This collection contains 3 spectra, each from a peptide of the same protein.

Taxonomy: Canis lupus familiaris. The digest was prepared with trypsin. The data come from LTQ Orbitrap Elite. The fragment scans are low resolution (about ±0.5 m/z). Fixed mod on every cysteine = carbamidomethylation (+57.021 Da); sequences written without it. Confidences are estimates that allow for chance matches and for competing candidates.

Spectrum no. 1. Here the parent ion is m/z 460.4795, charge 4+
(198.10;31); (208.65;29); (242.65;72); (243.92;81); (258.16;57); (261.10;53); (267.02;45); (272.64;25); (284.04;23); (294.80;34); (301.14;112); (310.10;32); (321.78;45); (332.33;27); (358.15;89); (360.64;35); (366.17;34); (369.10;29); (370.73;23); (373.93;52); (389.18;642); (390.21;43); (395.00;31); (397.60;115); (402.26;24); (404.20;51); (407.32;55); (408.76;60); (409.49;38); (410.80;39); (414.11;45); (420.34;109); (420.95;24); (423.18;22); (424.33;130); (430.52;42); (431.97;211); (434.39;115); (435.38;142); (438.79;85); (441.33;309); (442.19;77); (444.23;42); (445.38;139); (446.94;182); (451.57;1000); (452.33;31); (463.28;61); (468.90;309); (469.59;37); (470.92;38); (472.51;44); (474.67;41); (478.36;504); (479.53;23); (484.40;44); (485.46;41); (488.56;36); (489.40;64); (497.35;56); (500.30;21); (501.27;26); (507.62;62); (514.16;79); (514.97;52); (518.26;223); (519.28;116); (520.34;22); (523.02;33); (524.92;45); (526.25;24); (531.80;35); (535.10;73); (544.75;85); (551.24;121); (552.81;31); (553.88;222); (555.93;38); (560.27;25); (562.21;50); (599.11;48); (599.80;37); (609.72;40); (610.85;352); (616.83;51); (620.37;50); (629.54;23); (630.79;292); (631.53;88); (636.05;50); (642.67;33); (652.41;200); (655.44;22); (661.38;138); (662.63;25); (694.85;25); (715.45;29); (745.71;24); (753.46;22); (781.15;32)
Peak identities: 261.10 [y2+], 366.17 [b3+], 389.18 [y4+], 390.21 [y4+ 13C], 431.97 [y8++], 441.33 [b12+++], 518.26 [y5+], 544.75 [b10-H2O++], 551.24 [b5+], 553.88 [b10++], 610.85 [b11++], 652.41 [b12-H2O++], 661.38 [b12++]
Ranking:
1. HEVGKPEISENTEGANK (confidence 99%)

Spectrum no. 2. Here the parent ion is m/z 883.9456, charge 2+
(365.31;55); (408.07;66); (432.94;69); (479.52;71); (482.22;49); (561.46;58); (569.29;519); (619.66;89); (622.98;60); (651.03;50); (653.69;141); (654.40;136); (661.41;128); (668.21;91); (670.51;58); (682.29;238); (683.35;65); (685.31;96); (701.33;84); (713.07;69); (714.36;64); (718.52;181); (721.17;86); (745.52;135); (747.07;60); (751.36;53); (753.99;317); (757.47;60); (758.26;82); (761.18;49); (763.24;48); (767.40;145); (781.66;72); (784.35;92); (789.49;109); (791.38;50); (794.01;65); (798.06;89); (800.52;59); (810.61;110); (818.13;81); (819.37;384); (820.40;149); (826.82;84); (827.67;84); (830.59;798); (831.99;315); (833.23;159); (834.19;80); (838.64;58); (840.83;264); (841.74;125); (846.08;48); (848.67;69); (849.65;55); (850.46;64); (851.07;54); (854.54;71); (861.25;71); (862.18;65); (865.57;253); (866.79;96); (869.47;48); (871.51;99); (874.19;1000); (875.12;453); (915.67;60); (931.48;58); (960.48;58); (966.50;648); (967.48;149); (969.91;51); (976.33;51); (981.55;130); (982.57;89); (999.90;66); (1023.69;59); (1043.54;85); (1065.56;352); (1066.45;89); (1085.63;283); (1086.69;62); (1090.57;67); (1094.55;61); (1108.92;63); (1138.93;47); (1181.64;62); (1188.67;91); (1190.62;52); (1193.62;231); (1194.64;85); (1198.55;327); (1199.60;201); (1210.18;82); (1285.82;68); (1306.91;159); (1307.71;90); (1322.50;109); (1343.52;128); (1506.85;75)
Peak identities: 482.22 [y3+], 569.29 [y4+], 661.41 [y10++], 682.29 [y5+], 683.35 [y5+ 13C], 685.31 [b6-NH3+], 718.52 [y11++], 753.99 [y12++], 784.35 [b7-NH3+], 819.37 [y6+], 820.40 [y6+ 13C], 931.48 [b8-NH3+], 966.50 [y7+], 967.48 [y7+ 13C], 1065.56 [y8+], 1066.45 [y8+ 13C], 1085.63 [b9+], 1086.69 [b9+ 13C], 1181.64 [b10-NH3+], 1193.62 [y9+], 1194.64 [y9+ 13C], 1198.55 [b10+], 1199.60 [b10+ 13C], 1285.82 [b11+], 1506.85 [y12+]
Ranking:
1. LFANQQVFHISCFR (confidence 99%)

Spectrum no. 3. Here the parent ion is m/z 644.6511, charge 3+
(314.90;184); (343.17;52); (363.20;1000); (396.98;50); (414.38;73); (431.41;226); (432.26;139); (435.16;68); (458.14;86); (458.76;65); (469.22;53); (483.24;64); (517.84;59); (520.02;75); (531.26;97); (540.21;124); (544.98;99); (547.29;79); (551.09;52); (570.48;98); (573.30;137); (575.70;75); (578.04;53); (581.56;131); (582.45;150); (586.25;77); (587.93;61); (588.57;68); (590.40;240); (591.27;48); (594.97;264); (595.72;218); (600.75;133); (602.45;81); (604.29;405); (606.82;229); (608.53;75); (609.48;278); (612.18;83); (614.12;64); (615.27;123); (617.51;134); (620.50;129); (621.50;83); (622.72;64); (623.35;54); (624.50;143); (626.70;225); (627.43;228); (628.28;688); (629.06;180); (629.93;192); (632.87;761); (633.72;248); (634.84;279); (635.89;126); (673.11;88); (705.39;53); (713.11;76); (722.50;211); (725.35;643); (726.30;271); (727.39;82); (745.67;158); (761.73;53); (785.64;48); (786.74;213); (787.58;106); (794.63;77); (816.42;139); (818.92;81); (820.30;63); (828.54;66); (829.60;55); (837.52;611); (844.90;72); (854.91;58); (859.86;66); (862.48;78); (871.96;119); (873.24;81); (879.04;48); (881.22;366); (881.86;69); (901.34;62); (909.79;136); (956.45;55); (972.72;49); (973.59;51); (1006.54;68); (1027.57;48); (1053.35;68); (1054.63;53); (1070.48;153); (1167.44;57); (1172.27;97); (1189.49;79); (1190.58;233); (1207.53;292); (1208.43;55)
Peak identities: 314.90 [y6++], 343.17 [b4-NH3+], 363.20 [y7++], 517.84 [y10++], 531.26 [y5+], 594.97 [y12++], 604.29 [b12++], 606.82 [y18+++], 628.28 [y6+], 673.11 [y13++], 722.50 [y14++], 725.35 [y7+], 786.74 [y15++], 837.52 [y16++], 862.48 [y8+], 881.22 [y17++], 909.79 [y18++], 1070.48 [b11+], 1207.53 [b12+], 1208.43 [b12+ 13C]
Ranking:
1. NGSTEVRPGGDHPPGEVAR (confidence 99%)

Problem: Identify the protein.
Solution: LIM domain and actin binding 1 (LIMA1, A0A8C0PHB9).

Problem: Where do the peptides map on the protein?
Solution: NGSTEVRPGGDHPPGEVAR (92-110), HEVGKPEISENTEGANK (170-186), LFANQQVFHISCFR (404-417).

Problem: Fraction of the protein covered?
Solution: 50 of 762 residues, which is 7%.